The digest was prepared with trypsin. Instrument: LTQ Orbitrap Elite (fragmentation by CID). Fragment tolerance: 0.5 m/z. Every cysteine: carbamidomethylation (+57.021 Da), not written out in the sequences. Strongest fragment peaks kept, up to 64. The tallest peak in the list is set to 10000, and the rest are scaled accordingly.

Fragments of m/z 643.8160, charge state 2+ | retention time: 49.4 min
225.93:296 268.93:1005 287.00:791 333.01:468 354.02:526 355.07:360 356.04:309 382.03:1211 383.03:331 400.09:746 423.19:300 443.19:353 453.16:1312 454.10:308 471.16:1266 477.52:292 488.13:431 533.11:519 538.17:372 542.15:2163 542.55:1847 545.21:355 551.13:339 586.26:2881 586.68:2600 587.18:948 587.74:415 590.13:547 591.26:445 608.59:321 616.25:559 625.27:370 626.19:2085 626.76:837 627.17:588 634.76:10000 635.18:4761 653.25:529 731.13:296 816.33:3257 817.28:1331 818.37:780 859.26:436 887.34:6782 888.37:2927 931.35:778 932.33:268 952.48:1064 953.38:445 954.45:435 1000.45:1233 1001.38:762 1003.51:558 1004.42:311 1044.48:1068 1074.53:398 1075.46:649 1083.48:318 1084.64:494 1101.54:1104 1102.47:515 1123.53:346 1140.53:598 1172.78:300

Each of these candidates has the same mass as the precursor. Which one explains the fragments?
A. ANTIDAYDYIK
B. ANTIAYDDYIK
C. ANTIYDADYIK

Final answer: B, ANTIAYDDYIK. b and y ions that find a matching peak: 11 for A, 14 for B and 10 for C.

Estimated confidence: near certain, 99%
Peak labels:
mz,ion
287.00,b3
382.03,b4-H2O
383.03,b4-H2O isotope
400.09,b4
423.19,y3
443.19,a5
453.16,b5-H2O
471.16,b5
538.17,y4
616.25,b6-H2O
634.76,parent-H2O^2+
653.25,y5
816.33,y6
817.28,y6 isotope
887.34,y7
888.37,y7 isotope
1000.45,y8
1001.38,y8 isotope
1083.48,y9-H2O
1101.54,y9
1102.47,y9 isotope
1123.53,b10-NH3
1140.53,b10